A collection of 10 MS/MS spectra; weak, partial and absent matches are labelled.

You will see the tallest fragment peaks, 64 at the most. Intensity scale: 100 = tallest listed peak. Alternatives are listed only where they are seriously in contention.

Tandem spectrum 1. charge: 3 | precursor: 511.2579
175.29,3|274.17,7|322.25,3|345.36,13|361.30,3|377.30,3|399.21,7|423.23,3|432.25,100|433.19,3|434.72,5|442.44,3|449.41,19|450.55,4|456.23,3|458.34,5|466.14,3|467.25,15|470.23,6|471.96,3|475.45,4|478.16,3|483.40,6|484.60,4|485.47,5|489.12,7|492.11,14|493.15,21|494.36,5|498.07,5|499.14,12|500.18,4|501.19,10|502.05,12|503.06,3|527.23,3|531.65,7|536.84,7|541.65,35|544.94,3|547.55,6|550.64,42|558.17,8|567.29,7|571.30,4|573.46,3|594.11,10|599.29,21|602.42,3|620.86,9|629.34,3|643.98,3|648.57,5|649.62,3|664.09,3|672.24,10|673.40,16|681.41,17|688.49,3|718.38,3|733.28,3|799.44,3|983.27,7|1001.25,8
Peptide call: GIDIAEAEDSVSAVR - very strong, 99%
Elemental formula: C63H106N18O26
Cleavages seen: 9 of 14
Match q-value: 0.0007
Order taken from the database: G1-I2, D3-I4, A7-E8, D9-S10, V14-R15
Peak identities: 274.17: y2, 345.36: y3, 399.21: b4, 432.25: y4, 433.19: y4 isotope, 467.25: y9++, 470.23: b5, 501.19: b10++, 541.65: b11-H2O++, 550.64: b11++, 567.29: y11++, 594.11: b12++, 599.29: b6, 620.86: b13-H2O++, 672.24: y13-H2O++, 681.41: y13++, 733.28: y7, 799.44: b8

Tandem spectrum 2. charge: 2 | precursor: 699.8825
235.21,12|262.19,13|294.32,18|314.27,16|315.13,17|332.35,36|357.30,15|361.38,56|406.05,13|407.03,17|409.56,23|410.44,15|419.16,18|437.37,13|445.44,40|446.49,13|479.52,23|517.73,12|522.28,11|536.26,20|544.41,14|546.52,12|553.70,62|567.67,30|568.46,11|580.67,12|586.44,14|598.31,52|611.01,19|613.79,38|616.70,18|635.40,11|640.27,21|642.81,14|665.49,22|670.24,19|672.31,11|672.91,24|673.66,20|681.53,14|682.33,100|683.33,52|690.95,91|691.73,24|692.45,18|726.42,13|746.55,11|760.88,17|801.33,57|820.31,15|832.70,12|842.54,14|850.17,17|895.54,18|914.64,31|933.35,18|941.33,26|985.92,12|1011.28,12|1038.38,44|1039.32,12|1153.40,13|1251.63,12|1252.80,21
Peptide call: GN(+0.98)IQAIQGAVAEVK - moderate, 75% or GNIQ(+0.98)AIQGAVAEVK - very weak, 20%
The doubt is over which residue is modified.
Peak identities under the best match: 357.30: y3-H2O, 598.31: b6, 613.79: y12++, 673.66: y7, 690.95: precursor-H2O++, 726.42: b7, 801.33: y8, 914.64: y9, 1252.80: b13

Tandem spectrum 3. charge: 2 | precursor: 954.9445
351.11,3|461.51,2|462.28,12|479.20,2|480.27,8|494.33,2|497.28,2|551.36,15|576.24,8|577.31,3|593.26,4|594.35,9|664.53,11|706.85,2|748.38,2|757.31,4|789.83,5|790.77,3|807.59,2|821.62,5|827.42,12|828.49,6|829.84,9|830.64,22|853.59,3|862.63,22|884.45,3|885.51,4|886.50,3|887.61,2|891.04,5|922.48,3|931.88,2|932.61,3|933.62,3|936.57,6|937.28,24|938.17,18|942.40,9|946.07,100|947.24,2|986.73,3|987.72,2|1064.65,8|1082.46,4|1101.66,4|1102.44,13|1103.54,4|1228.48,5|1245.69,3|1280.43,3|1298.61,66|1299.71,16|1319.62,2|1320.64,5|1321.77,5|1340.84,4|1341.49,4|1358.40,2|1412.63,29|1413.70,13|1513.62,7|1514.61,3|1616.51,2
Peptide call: QGPLTNPVC(+57.02)DYLGW(+31.99)EK - strong, 90%
Elemental formula: C84H125N21O28S
Cleavages seen: 11 of 15
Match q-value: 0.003
Order taken from the database: P3-L4, P7-V8, W14-K16
Peak identities: 479.20: b5-H2O, 480.27: b5-NH3, 494.33: y3, 497.28: b5, 551.36: y4, 593.26: b6-H2O, 594.35: b6-NH3, 664.53: y5, 706.85: y11++, 757.31: y12++, 807.59: b8, 827.42: y6, 828.49: y6 isotope, 862.63: y14++, 891.04: y15++, 942.40: y7, 946.07: precursor-H2O++, 1064.65: b10-H2O, 1082.46: b10, 1102.44: y8, 1103.54: y8 isotope, 1228.48: b11-NH3, 1245.69: b11, 1298.61: y10, 1299.71: y10 isotope, 1412.63: y11, 1413.70: y11 isotope, 1513.62: y12, 1514.61: y12 isotope

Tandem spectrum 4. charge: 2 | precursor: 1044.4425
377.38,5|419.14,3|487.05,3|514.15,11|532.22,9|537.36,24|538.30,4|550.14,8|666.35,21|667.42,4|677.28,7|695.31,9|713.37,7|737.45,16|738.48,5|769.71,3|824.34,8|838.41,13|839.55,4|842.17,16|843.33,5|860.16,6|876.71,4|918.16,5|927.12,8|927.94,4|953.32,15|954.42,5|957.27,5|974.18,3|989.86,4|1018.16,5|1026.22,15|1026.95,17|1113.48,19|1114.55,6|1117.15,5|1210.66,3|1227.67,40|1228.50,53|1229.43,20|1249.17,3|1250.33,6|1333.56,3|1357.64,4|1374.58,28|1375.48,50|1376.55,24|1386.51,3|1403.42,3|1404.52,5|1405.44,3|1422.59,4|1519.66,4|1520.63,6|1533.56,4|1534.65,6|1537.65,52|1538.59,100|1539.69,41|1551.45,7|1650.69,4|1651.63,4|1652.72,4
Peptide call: YATTIYFN(+0.98)C(+57.02)DTAEC(+57.02)TTR - strong, 95%
Elemental formula: C88H130N22O33S2
Cleavages seen: 11 of 16
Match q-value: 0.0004
Order taken from the database: Y1-T4, T15-R17
Peak identities: 377.38: y3, 419.14: b4-H2O, 532.22: b5-H2O, 537.36: y4, 538.30: y4 isotope, 666.35: y5, 667.42: y5 isotope, 695.31: b6-H2O, 713.37: b6, 737.45: y6, 738.48: y6 isotope, 838.41: y7, 839.55: y7 isotope, 953.32: y8, 954.42: y8 isotope, 1113.48: y9, 1114.55: y9 isotope, 1228.50: y10, 1229.43: y10 isotope, 1333.56: b11-H2O, 1357.64: y11-H2O, 1375.48: y11, 1376.55: y11 isotope, 1404.52: b12-H2O, 1405.44: b12-H2O isotope, 1422.59: b12, 1520.63: y12-H2O, 1533.56: b13-H2O, 1534.65: b13-NH3, 1538.59: y12, 1539.69: y12 isotope, 1651.63: y13, 1652.72: y13 isotope

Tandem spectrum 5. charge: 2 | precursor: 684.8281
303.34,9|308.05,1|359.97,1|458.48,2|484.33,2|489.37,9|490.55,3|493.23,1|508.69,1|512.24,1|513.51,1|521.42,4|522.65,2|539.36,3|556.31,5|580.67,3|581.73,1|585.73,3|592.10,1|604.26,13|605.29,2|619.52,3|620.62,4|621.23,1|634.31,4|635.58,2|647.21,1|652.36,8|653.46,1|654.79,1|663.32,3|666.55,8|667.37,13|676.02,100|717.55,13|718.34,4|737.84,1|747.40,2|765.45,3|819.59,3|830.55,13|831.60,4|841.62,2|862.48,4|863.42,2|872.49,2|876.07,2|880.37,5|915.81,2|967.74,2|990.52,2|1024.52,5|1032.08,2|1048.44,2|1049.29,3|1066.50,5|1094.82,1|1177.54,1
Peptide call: EGASGHIIDADGAR - very strong, 99%
Elemental formula: C55H89N19O22
Cleavages seen: 8 of 13
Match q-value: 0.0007
Order taken from the database: G2-A3, G5-H6, A10-D11, G12-R14
Peak identities: 303.34: y3, 489.37: y5, 490.55: y5 isotope, 521.42: b6-H2O, 539.36: b6, 556.31: y11++, 604.26: y6, 605.29: y6 isotope, 620.62: y13++, 634.31: b7-H2O, 652.36: b7, 653.46: b7 isotope, 676.02: precursor-H2O++, 717.55: y7, 765.45: b8, 830.55: y8, 831.60: y8 isotope, 862.48: b9-H2O, 863.42: b9-H2O isotope, 880.37: b9, 1024.52: y10, 1048.44: b11-H2O, 1066.50: b11

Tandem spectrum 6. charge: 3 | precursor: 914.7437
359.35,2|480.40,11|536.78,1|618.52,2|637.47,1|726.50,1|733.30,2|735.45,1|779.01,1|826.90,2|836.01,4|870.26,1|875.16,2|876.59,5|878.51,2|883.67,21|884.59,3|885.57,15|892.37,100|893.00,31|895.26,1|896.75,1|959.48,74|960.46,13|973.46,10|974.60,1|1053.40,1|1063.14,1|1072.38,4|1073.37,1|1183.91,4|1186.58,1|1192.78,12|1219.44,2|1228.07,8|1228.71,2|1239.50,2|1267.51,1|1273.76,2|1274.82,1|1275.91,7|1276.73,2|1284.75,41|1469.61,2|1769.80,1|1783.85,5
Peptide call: HAETEINEEGESE(+14.02)SNIPEDC(+57.02)VAIR - moderate, 65% or HAETEINEEGE(+14.02)SESNIPEDC(+57.02)VAIR - very weak, 15%
The doubt is over which residue is modified.
Peak identities under the best match: 480.40: y8++, 836.01: b15++, 883.67: b16-H2O++, 892.37: b16++, 959.48: y8, 960.46: y8 isotope, 1072.38: y9, 1073.37: y9 isotope, 1192.78: b21++, 1228.07: b22++, 1273.76: y11, 1274.82: y11 isotope, 1284.75: b23++, 1469.61: b13, 1783.85: b16

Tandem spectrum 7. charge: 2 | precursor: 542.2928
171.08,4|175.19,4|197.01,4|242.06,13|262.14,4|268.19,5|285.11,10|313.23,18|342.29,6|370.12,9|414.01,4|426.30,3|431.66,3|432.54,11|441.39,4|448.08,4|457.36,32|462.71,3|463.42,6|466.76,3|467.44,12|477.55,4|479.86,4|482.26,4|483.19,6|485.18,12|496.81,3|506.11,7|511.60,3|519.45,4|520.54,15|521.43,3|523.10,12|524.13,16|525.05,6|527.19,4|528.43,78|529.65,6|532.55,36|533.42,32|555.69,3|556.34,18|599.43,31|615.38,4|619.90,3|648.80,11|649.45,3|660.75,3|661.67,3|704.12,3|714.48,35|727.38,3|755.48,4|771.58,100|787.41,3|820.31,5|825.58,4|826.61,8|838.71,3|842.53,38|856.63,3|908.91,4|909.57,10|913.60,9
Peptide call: GLAAGDAPE(+14.02)IR - strong, 85%
Elemental formula: C46H78N14O16
Cleavages seen: 7 of 10
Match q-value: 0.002
Order taken from the database: G1-L2, P8-I10
Peak identities: 175.19: y1, 242.06: b3, 313.23: b4, 342.29: a5, 457.36: y9++, 467.44: b6-H2O, 485.18: b6, 528.43: y4, 556.34: b7, 599.43: y5, 714.48: y6, 771.58: y7, 825.58: y8-NH3, 842.53: y8, 909.57: b10, 913.60: y9

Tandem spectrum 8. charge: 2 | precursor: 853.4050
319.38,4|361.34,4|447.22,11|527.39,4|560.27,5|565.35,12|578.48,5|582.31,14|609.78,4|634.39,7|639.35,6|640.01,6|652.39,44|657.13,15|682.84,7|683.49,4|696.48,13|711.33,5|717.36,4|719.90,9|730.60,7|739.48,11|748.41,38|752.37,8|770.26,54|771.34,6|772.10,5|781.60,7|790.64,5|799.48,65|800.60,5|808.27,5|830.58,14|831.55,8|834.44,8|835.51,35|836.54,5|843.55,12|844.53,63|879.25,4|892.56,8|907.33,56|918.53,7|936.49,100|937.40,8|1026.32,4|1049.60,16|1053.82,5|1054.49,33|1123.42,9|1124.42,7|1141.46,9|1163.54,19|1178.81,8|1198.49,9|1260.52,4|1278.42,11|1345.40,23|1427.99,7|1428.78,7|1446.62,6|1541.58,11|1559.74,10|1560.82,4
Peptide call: VEGC(+57.02)N(-17.03)NIHFSGFTLK - moderate, 70%
Peak identities: 361.34: y3, 565.35: y5, 582.31: y10++, 634.39: y6-H2O, 639.35: b6-H2O, 652.39: y6, 657.13: b6, 739.48: y13++, 752.37: b7-H2O, 770.26: b7, 771.34: b7 isotope, 799.48: y7, 800.60: y7 isotope, 844.53: precursor-H2O++, 907.33: b8, 918.53: y8-H2O, 936.49: y8, 937.40: y8 isotope, 1049.60: y9, 1054.49: b9, 1123.42: b10-H2O, 1141.46: b10, 1163.54: y10, 1198.49: b11, 1260.52: y11, 1446.62: b13, 1541.58: b14-H2O, 1559.74: b14, 1560.82: b14 isotope

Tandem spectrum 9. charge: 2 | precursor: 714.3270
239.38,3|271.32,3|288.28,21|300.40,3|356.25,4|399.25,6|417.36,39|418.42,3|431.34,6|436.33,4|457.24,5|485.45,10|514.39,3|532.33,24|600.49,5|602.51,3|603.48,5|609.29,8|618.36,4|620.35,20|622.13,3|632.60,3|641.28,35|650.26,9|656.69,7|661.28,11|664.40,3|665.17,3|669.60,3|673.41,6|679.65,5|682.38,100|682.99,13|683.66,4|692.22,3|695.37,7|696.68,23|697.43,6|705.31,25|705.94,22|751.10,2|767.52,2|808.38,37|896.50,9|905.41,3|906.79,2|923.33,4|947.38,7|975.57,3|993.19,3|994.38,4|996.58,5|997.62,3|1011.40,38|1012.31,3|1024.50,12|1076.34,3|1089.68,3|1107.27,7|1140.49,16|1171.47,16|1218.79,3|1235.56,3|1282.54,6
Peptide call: KQM(+15.99)TDFEN(+0.98)ELR - very strong, 99%
Elemental formula: C59H94N16O23S
Cleavages seen: 8 of 10
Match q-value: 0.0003
Order taken from the database: T4-D5, L10-R11
Peak identities: 288.28: y2, 399.25: y3-H2O, 417.36: y3, 418.42: y3 isotope, 514.39: y4-H2O, 532.33: y4, 620.35: b5, 641.28: y10-H2O++, 650.26: y10++, 661.28: y5, 705.31: precursor-H2O++, 767.52: b6, 808.38: y6, 896.50: b7, 905.41: y7-H2O, 994.38: b8-NH3, 1011.40: b8, 1012.31: b8 isotope, 1024.50: y8, 1140.49: b9, 1171.47: y9, 1235.56: b10-H2O, 1282.54: y10-NH3

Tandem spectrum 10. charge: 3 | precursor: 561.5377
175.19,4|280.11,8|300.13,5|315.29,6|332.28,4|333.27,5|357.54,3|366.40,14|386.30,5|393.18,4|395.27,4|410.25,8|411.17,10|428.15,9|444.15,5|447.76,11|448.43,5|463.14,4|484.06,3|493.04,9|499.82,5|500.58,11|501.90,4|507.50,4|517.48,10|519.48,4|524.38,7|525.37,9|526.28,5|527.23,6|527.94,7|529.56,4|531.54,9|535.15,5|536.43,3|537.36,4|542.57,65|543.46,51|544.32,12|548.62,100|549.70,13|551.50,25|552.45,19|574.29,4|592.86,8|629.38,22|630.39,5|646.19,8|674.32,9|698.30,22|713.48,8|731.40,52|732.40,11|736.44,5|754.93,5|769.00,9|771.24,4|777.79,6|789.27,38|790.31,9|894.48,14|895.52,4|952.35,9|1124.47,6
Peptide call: C(+39.99)RAEEC(+57.02)YGDDC(+57.02)HK - moderate, 70%
Peak identities: 300.13: b2, 315.29: b5++, 366.40: y6++, 447.76: y7++, 527.94: y8++, 629.38: b5, 630.39: b5 isotope, 674.32: y5, 731.40: y6, 732.40: y6 isotope, 769.00: b12++, 789.27: b6, 790.31: b6 isotope, 894.48: y7, 895.52: y7 isotope, 952.35: b7, 1124.47: b9

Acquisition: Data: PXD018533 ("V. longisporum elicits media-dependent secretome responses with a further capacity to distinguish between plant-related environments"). Organism: Verticillium longisporum. Digestion enzyme: trypsin. The peptide ions were fragmented by CID; the mass spectrometer was LTQ Orbitrap Velos. Fragment tolerance: 0.5 m/z.